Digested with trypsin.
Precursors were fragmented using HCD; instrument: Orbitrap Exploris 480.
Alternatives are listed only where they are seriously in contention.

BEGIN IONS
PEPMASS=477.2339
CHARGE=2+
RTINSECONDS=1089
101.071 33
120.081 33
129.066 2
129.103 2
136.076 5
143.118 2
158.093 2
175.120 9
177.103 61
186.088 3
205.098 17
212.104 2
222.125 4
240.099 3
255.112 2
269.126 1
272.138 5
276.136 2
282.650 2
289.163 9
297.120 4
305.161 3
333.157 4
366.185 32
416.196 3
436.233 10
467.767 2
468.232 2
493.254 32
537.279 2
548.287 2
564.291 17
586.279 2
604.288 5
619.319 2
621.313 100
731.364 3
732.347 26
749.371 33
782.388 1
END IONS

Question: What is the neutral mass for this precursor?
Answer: With 1.00728 as the proton mass, (m/z − 1.00728) × 2 = 952.453 Da.

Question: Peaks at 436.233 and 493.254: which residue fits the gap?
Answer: The step is 57.021; glycine (G) has residue mass 57.021 and matches it.

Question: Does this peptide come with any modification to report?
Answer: Modifications to report: none.

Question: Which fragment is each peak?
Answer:
| m/z | ion |
|---|---|
| 175.120 | y1 +R |
| 289.163 | y2 +N |
| 436.233 | y3 +F |
| 493.254 | y4 +G |
| 564.291 | y5 +A |
| 282.650 | y5++ |
| 621.313 | y6 +G |
| 749.371 | y7 +Q |
| 205.098 | b2 +GF |
| 333.157 | b3 +Q |
| 158.093 | y1-NH3 |
| 272.138 | y2-NH3 |
| 604.288 | y6-NH3 |
| 732.347 | y7-NH3 |
| 177.103 | a2 |
| 305.161 | a3 |
| 468.232 | parent-H2O++ |
| 129.066 | internal GA |
| 186.088 | internal QG |
| 276.136 | internal FQ |
| 101.071 | immonium Q |
| 120.081 | immonium F |

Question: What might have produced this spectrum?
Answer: GFQGAGFNR (99%)

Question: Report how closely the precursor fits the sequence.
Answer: +1.8 ppm, based on a calculated m/z of 477.2330.

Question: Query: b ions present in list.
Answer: b2 and b3.

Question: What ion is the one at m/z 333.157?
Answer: The ion b3 gives the peak at m/z 333.157; it corresponds to the first 3 residues (GFQ), charge 1+.

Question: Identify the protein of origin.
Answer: Uncharacterized protein (SAMN02745219_01085, A0A1M6E0V1, Desulfofundulus thermosubterraneus), residues 140 to 148.